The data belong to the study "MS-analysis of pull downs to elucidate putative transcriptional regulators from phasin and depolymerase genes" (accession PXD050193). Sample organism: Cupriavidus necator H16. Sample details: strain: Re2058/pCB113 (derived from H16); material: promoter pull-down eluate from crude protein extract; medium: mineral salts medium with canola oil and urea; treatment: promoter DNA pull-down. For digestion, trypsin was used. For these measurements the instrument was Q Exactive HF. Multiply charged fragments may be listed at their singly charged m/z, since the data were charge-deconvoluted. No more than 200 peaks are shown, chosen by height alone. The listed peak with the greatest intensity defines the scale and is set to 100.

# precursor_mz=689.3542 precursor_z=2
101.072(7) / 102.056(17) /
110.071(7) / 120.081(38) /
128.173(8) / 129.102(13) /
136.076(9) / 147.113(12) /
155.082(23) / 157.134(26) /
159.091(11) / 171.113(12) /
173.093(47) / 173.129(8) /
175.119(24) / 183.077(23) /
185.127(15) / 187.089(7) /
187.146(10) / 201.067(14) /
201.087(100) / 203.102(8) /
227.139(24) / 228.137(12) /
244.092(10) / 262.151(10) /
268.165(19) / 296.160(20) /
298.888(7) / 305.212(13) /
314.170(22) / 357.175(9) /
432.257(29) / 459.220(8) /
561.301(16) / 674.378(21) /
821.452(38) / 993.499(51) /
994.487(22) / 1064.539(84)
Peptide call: EAIAGDFLEGLSR (confident, 99%)
Formula: C60H96N16O21; Calculated monoisotopic mass: 1376.6936 Da; Intensity explained: 72%; Bonds covered: 9 of 12; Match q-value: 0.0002; Organism: Cupriavidus necator; Observed mass: 1376.694 Da
Annotation: a1 102.06, immonium F 120.08, internal-AI-CO 157.13, internal-GL 171.11, a2 173.09, y1 175.12, b2-H2O 183.08, internal-AI 185.13, b2 201.09, internal-AGD 244.09, y2 262.15, b3-H2O 296.16, b3 314.17, internal-IAGD 357.18, y4 432.26, y5 561.30, y6 674.38, y7 821.45, y9 993.50, y10 1064.54